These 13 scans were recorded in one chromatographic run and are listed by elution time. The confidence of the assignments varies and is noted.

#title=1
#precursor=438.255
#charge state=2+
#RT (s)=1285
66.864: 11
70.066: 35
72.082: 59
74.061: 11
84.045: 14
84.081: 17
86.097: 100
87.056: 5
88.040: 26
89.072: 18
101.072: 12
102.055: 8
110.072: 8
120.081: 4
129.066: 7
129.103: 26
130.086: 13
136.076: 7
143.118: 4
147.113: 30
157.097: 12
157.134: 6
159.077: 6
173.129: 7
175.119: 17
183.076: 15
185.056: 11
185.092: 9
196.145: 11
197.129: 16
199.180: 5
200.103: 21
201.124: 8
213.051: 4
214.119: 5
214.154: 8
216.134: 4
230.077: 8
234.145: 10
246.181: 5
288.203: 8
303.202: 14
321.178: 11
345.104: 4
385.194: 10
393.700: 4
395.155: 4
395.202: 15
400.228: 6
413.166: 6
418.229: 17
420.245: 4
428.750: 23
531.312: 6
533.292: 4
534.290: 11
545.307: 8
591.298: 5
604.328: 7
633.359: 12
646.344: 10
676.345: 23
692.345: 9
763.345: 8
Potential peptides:
* QIVNVSSK picked at isotope +1 [0.95]
Formula: C37H67N11O13
Calculated monoisotopic mass: 873.4920 Da
Explained intensity: 43%
Bond coverage: 6 of 7
From protein: 26S protease regulatory subunit 8 (GL50803_0017106, A8BJ82)
Order taken from the database: Q1-I2
Fragment assignments: 72.082: immonium V, 84.045: immonium Q-NH3, 84.081: immonium K-NH3, 86.097: immonium L/I, 87.056: immonium N, 101.072: a(1), 129.103: y(1)-H2O, 130.086: y(1)-NH3, 147.113: y(1), 214.154: a(2), 216.134: y(2)-H2O, 234.145: y(2), 321.178: y(3), 420.245: y(4), 428.750: precursor-H2O^2, 534.290: y(5), 633.359: y(6)

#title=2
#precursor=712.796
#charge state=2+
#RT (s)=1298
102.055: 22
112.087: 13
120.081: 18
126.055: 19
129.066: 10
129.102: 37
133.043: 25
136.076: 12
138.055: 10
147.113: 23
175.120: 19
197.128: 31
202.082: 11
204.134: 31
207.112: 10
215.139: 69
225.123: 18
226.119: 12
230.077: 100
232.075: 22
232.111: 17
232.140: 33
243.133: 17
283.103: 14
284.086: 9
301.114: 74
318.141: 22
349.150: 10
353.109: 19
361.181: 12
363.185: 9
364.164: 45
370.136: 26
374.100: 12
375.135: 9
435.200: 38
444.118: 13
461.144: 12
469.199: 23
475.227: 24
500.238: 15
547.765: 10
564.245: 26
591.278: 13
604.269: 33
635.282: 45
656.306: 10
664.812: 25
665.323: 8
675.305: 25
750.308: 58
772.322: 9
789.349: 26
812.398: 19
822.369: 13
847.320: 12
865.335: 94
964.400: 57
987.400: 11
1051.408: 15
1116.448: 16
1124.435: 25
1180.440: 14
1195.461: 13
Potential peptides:
* EIEDM[+15.9949]NAENEGR picked at isotope +2 [0.99]
Formula: C54H87N17O26S
Calculated monoisotopic mass: 1421.5729 Da
Explained intensity: 29%
Bond coverage: 9 of 11
From protein: Uncharacterized protein (GL50803_006171, A8BRN9)
Order taken from the database: E1-I2, D4-M5
Fragment assignments: 102.055: a(1), 112.087: immonium R-NH3, 175.120: y(1), 215.139: a(2), 225.123: b(2)-H2O, 232.140: y(2), 243.133: b(2), 283.103: int. NEG-H2O, 301.114: int. NEG, 361.181: y(3), 475.227: y(4), 604.269: y(5), 675.305: y(6), 772.322: y(7)-NH3, 789.349: y(7), 1051.408: y(9), 1116.448: y(10)-CH4SO, 1180.440: y(10)

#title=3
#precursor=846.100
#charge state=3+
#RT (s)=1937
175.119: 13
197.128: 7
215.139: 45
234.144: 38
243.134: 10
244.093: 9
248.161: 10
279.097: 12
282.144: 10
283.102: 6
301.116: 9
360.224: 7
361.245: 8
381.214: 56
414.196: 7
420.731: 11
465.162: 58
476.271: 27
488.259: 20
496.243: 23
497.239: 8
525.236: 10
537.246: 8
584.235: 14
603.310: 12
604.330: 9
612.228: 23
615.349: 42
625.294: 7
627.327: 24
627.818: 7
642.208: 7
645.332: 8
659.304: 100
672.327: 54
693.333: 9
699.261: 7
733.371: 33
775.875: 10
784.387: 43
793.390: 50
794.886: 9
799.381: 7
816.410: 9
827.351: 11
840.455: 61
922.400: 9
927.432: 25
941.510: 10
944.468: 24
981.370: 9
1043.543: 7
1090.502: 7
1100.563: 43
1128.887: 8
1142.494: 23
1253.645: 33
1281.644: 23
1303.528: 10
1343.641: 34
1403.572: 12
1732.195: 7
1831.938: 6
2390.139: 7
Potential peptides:
* ISGPSSKPPASGNTPSQTPQPGTAAAK picked at isotope +2 [0.60]
Fragment assignments: 360.224: y(4), 420.731: y(9)^2, 615.349: y(7), 627.327: y(13)^2, 733.371: b(16)^2, 840.455: y(9), 941.510: y(10), 1253.645: y(13), 1281.644: b(14)

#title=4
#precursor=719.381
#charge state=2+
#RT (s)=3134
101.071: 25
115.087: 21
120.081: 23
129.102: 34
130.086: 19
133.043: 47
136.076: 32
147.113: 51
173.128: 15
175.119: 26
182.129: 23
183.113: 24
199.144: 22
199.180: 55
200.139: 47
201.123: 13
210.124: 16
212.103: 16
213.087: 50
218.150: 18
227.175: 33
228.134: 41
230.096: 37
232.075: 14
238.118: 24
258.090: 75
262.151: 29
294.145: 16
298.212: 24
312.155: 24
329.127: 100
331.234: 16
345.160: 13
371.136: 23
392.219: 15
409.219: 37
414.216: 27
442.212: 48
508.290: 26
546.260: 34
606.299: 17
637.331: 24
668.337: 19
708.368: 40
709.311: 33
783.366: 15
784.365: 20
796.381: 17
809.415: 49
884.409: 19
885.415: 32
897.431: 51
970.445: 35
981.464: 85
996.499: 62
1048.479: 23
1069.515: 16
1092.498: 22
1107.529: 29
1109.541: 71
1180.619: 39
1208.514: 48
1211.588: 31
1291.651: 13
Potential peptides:
* IIAAVGGTTDADLAK, carrying a sodium ion in place of a proton (+21.982 Da) at an undetermined site [0.90]
From protein: Ribosomal protein P2 (GL50803_0016588, A8BCP0)
Fragment assignments: 129.102: y(1)-H2O, 130.086: y(1)-NH3, 147.113: y(1), 199.180: a(2), 200.139: y(2)-H2O, 201.123: y(2)-NH3, 218.150: y(2), 227.175: b(2), 298.212: b(3), 331.234: y(3), 606.299: y(13)^2, 970.445: y(10), 1069.515: y(11), 1107.529: b(12), 1211.588: y(13), 1291.651: b(14)

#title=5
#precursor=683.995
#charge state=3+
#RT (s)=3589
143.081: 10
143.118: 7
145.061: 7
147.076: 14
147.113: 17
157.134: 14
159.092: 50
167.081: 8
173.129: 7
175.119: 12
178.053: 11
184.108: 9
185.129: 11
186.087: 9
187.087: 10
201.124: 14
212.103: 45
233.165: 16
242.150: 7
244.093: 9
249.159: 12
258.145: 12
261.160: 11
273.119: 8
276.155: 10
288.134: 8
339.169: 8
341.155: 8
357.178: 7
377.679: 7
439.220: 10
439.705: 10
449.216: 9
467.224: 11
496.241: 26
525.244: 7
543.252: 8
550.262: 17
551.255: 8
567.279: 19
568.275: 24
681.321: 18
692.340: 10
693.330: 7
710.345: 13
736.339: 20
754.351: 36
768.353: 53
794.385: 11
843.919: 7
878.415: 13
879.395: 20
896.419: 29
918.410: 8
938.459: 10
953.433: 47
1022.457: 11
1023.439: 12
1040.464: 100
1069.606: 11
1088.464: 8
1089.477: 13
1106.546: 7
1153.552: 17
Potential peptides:
* AAPNPSATWISGQSNAGYEK picked at isotope +1 [0.99]
Formula: C89H133N25O31
Calculated monoisotopic mass: 2047.9599 Da
Explained intensity: 64%
Bond coverage: 12 of 19
From protein: Acyl-CoA synthetase (GL50803_0086511, A0A644F3M5)
Order taken from the database: P3-T8, G12-Q13
Fragment assignments: 143.081: b(2), 145.061: int. SG, 147.113: y(1), 159.092: immonium W, 173.129: int. IS-CO, 184.108: int. PN-CO, 186.087: int. GQ, 201.124: int. IS, 212.103: int. PN, 258.145: y(2)-H2O, 273.119: int. SGQ, 276.155: y(2), 288.134: int. TW, 357.178: int. PSAT, 439.220: y(3), 439.705: y(8)-H2O^2, 467.224: int. PNPSA, 496.241: y(4), 543.252: int. PSATW, 567.279: y(5), 568.275: y(11)-H2O^2, 681.321: y(6), 692.340: b(8)-H2O, 710.345: b(8), 768.353: y(7), 878.415: b(9)-H2O, 879.395: b(9)-NH3, 896.419: b(9), 953.433: y(9), 1022.457: y(10)-H2O, 1023.439: y(10)-NH3, 1040.464: y(10)

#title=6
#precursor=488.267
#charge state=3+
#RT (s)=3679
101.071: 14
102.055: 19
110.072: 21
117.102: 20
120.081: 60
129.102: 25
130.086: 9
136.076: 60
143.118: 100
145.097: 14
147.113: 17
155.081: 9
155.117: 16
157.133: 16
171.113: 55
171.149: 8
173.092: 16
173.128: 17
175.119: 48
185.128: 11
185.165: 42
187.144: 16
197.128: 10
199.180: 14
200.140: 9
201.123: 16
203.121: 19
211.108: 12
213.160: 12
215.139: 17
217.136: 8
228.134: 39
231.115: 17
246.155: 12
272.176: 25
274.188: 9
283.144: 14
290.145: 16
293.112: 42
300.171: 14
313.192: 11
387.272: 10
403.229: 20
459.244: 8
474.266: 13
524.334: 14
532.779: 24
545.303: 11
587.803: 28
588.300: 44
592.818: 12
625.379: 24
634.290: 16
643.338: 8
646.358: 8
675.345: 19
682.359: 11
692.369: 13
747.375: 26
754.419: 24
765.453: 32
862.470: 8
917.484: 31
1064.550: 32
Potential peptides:
* AVVQFYETHLVR picked at isotope +1 [0.99]
Formula: C68H104N18O18
Calculated monoisotopic mass: 1460.7776 Da
Explained intensity: 58%
Bond coverage: 9 of 11
From protein: Outer-arm dynein gamma (GL50803_0016804B, A0A644EYZ9)
Order taken from the database: A1-V2, V3-Q4
Fragment assignments: 101.071: immonium Q, 102.055: immonium E, 110.072: immonium H, 120.081: immonium F, 136.076: immonium Y, 143.118: a(2), 171.113: b(2), 175.119: y(1), 185.165: int. LV-CO, 200.140: int. VQ-CO, 213.160: int. LV, 228.134: int. VQ, 274.188: y(2), 293.112: int. YE, 313.192: y(5)^2, 387.272: y(3), 459.244: y(7)^2, 524.334: y(4), 532.779: y(8)^2, 545.303: b(5), 587.803: y(9)-H2O^2, 588.300: y(9)-NH3^2, 625.379: y(5), 754.419: y(6), 917.484: y(7), 1064.550: y(8)

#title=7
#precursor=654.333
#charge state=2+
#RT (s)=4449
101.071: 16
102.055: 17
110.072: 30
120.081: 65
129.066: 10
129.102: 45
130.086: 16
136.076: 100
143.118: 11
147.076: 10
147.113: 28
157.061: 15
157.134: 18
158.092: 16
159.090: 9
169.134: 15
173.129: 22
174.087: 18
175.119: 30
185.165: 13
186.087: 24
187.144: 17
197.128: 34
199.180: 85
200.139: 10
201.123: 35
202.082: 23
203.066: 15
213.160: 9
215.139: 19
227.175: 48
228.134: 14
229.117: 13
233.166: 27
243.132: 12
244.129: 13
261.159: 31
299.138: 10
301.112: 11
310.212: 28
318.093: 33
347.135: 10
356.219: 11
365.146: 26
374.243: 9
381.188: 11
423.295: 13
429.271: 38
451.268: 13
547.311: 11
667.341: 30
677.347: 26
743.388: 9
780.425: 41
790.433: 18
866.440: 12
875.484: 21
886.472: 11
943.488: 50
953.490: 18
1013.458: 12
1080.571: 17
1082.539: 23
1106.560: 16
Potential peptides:
* SDDITNIAESLK picked at isotope +2 [0.75]
Fragment assignments: 102.055: immonium E, 129.102: y(1)-H2O, 130.086: y(1)-NH3, 147.113: y(1), 203.066: b(2), 318.093: b(3), 547.311: y(5), 875.484: y(8)

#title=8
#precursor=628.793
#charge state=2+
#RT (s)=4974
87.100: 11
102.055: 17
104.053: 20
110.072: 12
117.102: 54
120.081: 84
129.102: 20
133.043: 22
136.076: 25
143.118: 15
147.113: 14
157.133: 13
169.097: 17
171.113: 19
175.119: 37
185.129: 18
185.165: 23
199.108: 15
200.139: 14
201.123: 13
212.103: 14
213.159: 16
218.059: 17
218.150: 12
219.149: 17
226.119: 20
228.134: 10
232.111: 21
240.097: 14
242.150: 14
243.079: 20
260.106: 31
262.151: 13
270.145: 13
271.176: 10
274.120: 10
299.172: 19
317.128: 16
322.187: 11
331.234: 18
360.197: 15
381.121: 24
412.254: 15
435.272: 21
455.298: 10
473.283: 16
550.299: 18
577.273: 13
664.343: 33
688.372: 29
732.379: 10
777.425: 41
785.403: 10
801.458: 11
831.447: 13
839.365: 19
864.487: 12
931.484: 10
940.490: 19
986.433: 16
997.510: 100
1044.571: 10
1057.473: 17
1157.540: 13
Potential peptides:
* TPAFFDWESR picked at isotope +1 [0.85]
Formula: C59H78N14O17
Calculated monoisotopic mass: 1254.5669 Da
Explained intensity: 22%
Bond coverage: 6 of 9
From protein: Uncharacterized protein (GL50803_0015445, D3KH10)
Order taken from the database: T1-P2, F5-D6, W7-E8
Fragment assignments: 102.055: immonium E, 120.081: immonium F, 171.113: a(2), 175.119: y(1), 199.108: b(2), 242.150: a(3), 262.151: y(2), 270.145: b(3), 577.273: y(4), 839.365: y(6), 986.433: y(7), 1057.473: y(8)

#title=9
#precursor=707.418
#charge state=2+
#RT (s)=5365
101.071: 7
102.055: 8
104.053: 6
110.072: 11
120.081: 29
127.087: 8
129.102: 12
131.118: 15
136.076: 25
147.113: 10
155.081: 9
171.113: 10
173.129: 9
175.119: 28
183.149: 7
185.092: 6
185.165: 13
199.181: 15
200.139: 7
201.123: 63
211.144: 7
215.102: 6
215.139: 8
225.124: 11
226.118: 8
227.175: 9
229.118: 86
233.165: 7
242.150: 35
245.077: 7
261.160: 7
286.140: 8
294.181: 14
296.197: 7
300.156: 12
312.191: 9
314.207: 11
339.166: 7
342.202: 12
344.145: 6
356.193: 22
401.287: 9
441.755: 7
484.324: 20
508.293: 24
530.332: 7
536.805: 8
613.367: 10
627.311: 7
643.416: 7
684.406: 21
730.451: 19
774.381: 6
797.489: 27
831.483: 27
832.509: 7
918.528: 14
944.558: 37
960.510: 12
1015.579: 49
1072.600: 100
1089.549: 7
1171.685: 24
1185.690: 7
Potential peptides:
* LQNLFLAEPLVR picked at isotope +1 [0.99]
Formula: C66H109N17O17
Calculated monoisotopic mass: 1411.8187 Da
Explained intensity: 27%
Bond coverage: 8 of 11
From protein: KIF-binding protein (GL50803_0015442, A0A644F6N5)
Order taken from the database: L1-Q2, P9-V11
Fragment assignments: 101.071: immonium Q, 102.055: immonium E, 120.081: immonium F, 175.119: y(1), 225.124: b(2)-NH3, 242.150: b(2), 339.166: b(3)-NH3, 356.193: b(3), 484.324: y(4), 613.367: y(5), 684.406: y(6), 797.489: y(7), 944.558: y(8), 1171.685: y(10)

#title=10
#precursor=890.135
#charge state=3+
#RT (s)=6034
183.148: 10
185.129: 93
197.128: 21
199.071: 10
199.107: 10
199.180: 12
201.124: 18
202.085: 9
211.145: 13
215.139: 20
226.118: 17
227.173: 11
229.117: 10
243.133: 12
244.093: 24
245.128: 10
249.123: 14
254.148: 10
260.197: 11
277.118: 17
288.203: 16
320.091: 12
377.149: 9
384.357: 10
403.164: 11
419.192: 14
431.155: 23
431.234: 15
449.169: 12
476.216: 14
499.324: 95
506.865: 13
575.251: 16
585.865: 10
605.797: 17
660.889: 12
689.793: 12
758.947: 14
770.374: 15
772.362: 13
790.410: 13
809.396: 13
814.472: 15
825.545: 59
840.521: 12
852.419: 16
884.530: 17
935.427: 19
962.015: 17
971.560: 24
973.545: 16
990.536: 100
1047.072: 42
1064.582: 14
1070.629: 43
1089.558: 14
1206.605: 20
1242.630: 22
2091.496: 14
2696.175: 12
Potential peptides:
* IAAGDM[+15.9949]LGYDQPVHIVMLEVPAALK picked at isotope +1 [0.99]
Formula: C120H195N29O35S2
Calculated monoisotopic mass: 2666.3812 Da
Explained intensity: 52%
Bond coverage: 11 of 24
From protein: malate dehydrogenase (GL50803_003331, E2RU65)
Order taken from the database: I1-A2, A3-M6, Y9-Q11, P12-V13, H14-I15, L18-V20, P21-A23, L24-K25
Fragment assignments: 185.129: b(2), 197.128: int. PV, 201.124: int. EV-CO, 215.139: int. LE-CO, 226.118: int. QP, 229.117: int. EV, 243.133: int. LE, 244.093: int. DQ, 260.197: y(2), 320.091: int. GDM[+15.9949], 499.324: y(5), 575.251: b(6), 660.889: y(12)^2, 758.947: y(14)^2, 814.472: y(15)-NH3^2, 840.521: y(8), 962.015: y(17)^2, 971.560: y(9), 990.536: y(18)^2, 1047.072: y(19)^2, 1070.629: y(10)

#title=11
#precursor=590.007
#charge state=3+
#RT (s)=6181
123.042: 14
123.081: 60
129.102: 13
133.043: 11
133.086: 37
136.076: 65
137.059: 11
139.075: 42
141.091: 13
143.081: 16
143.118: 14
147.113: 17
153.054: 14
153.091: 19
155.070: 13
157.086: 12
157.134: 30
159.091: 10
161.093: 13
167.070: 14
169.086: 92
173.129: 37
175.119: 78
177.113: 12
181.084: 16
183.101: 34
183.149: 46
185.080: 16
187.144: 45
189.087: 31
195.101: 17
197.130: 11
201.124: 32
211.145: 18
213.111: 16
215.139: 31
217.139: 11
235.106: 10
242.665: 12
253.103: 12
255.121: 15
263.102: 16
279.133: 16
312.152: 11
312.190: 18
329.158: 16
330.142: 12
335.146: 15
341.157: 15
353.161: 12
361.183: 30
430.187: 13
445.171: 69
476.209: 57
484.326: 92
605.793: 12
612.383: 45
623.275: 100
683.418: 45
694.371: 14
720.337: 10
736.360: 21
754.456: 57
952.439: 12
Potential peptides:
* TSPLTLAESLAAQPVLR picked at isotope +1 [0.90]
Formula: C78H135N21O25
Calculated monoisotopic mass: 1765.9938 Da
Explained intensity: 22%
Bond coverage: 6 of 16
From protein: Uncharacterized protein (GL50803_00137753, A8BYT7)
Order taken from the database: T1-S2, P3-L10, P14-L16
Fragment assignments: 161.093: a(2), 175.119: y(1), 189.087: b(2), 242.665: y(4)^2, 312.190: int. PLT, 484.326: y(4), 612.383: y(5), 683.418: y(6), 754.456: y(7)

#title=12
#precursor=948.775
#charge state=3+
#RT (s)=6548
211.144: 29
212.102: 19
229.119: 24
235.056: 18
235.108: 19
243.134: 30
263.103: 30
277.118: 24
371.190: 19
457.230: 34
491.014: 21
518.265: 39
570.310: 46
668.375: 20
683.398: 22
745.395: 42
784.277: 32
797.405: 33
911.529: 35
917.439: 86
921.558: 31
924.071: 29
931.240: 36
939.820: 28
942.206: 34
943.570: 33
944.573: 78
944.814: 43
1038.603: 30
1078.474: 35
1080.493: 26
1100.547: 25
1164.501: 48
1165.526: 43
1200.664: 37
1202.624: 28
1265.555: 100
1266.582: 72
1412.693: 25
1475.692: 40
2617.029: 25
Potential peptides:
* DFFESQLEGLEAPITSC[+57.0215]GDNLSAGQR picked at isotope +3 [0.90]
Formula: C120H185N33O45S
Calculated monoisotopic mass: 2840.2923 Da
Explained intensity: 29%
Bond coverage: 7 of 25
From protein: Multidrug resistance-associated protein 1 (GL50803_0028379, A8B3T0)
Order taken from the database: D1-F2, F3-A12, P13-I14, S16-C17, G18-D19, N20-L21, S22-R26
Fragment assignments: 235.108: a(2), 263.103: b(2), 371.190: int. QLE, 518.265: y(5), 745.395: y(7), 917.439: y(9), 1164.501: y(11), 1265.555: y(12), 1475.692: y(14)

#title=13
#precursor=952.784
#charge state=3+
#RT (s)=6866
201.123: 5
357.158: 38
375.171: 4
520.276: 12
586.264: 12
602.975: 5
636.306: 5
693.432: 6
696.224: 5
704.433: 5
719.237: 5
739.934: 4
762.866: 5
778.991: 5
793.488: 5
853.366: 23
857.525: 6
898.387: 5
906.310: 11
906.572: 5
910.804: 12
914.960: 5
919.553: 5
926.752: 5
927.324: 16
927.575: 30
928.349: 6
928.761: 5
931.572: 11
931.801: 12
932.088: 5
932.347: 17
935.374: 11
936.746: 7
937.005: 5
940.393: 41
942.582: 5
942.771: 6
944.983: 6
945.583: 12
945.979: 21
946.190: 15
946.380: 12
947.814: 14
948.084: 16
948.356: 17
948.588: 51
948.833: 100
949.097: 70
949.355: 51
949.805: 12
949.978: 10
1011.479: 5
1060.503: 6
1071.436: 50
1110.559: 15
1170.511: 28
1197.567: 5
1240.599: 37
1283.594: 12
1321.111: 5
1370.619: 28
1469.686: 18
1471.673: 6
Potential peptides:
* LTC[+57.0215]PTYGDLNHLVSLVMSGC[+57.0215]TSC[+57.0215]LR picked at isotope +2 [0.90]
Formula: C119H196N34O39S4
Calculated monoisotopic mass: 2853.3282 Da
Explained intensity: 29%
Bond coverage: 9 of 24
Order taken from the database: L1-C3, P4-L12, G19-C20, T21-R25
Fragment assignments: 357.158: b(3)-H2O, 375.171: b(3), 636.306: y(5), 853.366: y(7), 940.393: y(8), 1071.436: y(9), 1170.511: y(10), 1240.599: y(22)^2, 1283.594: y(11), 1370.619: y(12), 1469.686: y(13)

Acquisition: Species: Giardia lamblia ATCC 50803. Proteomic comparison of two UV-mutagenesis-derived, in vitro selected metronidazole-resistant Giardia intestinalis lines (M1, M2) and a spontaneous sensitive revertant (M1NR) with their parental line WB-C6, to find changes underlying metronidazole resistance. Four replicates per line were grown without metronidazole; M1 was also grown with 20 µM metronidazole. Recorded for this sample: material: trophozoite cells; medium: TYI-S-33; strain: WB-C6; genotype: parental, metronidazole sensitive. Enzyme: trypsin. The measurements used Q Exactive Plus as the mass spectrometer and HCD for fragmentation.